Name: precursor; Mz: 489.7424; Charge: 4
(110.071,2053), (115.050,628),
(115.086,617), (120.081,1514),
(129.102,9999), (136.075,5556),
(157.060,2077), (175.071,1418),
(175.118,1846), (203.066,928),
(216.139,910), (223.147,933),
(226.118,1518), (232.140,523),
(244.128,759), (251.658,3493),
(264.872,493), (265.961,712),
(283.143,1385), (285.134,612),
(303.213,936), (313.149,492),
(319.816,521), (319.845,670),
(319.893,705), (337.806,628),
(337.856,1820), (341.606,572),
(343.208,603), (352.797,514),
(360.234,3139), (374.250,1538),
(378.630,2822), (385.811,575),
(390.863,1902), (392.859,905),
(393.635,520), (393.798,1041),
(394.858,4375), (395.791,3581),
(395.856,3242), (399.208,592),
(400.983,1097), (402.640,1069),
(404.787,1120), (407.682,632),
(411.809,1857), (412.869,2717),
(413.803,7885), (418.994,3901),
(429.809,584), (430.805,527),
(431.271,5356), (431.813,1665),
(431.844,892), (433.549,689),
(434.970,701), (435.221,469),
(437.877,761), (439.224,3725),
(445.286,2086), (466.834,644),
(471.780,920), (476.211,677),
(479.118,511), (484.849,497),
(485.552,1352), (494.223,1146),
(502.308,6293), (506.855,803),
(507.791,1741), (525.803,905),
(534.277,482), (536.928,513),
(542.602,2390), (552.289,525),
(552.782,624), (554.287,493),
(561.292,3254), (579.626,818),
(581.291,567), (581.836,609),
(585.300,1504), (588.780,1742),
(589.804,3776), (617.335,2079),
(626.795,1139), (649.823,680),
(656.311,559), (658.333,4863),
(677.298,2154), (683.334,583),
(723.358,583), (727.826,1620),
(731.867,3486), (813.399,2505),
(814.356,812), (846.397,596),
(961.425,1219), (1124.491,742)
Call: SDKYFHARGNYDAAKRG (very high, 99%)
Modifications: none
Elemental formula: C85H126N28O26
Theoretical neutral mass: 1954.9398 Da
Precursor error: +0.4 ppm
Cleavages seen: 12 of 16
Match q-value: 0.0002
Order not fixed by the main ion series: S1-D2, R8-N10, R16-G17
Fragment assignments: y2 at 232.140, y3 at 360.234, y4 at 431.271, y4 2+ at 216.139, y5 at 502.308, y5 2+ at 251.658, y6 at 617.335, y10 2+ at 554.287, y11 2+ at 589.804, y12 2+ at 658.333, y12 3+ at 439.224, y13 2+ at 731.867, y14 2+ at 813.399, y14 3+ at 542.602, y15 3+ at 585.300, b2 at 203.066, b4 at 494.223, b10 2+ at 588.780, b10 3+ at 392.859, b12 2+ at 727.826, b12 3+ at 485.552, y3-NH3 at 343.208, y11-NH3 2+ at 581.291, y12-NH3 2+ at 649.823, y13-NH3 2+ at 723.358, b3-H2O at 313.149, b4-H2O at 476.211, a2 at 175.071, int(DK) at 244.128, int(FH) at 285.134, int(ARGN) at 399.208, H immonium at 110.071, F immonium at 120.081, Y immonium at 136.075

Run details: The biological material was derived from Homo sapiens. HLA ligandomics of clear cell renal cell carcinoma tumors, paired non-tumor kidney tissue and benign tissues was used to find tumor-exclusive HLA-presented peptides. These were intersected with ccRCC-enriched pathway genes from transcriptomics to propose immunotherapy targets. Recorded for this sample: material: tumor tissue; clinical group: clear cell renal cell carcinoma; extract: HLA class II peptides (Tü39 and L243 immunoprecipitation). Data were acquired on peptides that had not been treated with a protease. Instrument = LTQ Orbitrap; fragmentation = HCD.